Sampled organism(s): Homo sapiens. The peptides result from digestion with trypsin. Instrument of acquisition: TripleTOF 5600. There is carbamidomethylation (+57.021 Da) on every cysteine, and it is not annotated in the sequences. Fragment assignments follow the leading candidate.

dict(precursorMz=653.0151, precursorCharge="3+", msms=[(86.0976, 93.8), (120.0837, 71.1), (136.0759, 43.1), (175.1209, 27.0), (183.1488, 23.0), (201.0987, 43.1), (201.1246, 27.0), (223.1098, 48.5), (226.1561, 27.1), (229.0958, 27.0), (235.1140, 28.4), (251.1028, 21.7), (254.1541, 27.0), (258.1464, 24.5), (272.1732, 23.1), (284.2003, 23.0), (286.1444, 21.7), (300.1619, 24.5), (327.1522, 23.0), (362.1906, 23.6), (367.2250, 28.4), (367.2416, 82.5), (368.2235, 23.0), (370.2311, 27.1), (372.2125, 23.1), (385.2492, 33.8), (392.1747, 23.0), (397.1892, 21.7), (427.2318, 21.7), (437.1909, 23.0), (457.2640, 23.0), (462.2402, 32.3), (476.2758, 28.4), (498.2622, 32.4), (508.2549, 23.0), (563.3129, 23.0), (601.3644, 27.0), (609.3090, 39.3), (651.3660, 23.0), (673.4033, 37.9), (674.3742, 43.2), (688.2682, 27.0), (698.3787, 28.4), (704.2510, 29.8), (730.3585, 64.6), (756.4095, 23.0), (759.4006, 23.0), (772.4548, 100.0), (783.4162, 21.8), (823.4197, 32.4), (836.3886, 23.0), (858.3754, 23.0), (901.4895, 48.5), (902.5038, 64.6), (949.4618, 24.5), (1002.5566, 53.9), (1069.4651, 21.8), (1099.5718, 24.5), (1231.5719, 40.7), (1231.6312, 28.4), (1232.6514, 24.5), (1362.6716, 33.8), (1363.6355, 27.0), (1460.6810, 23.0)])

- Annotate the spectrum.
  175.12 y(1) +R; 772.45 y(6); 901.49 y(7) +E; 1002.56 y(8) +T; 1231.63 y(10) +DN; 1362.67 y(11) +M; 730.36 y(12)++ +P; 284.20 b(3) +GLL; 385.25 b(4) +T; 457.26 y(3)-NH3; 1099.57 y(9)-NH3; 367.24 b(4)-H2O; 688.27 internal PMDNTE; 86.10 imm. L/I

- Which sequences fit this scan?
  GLLTIPMDNTEVAQWLR
Match confidence: very high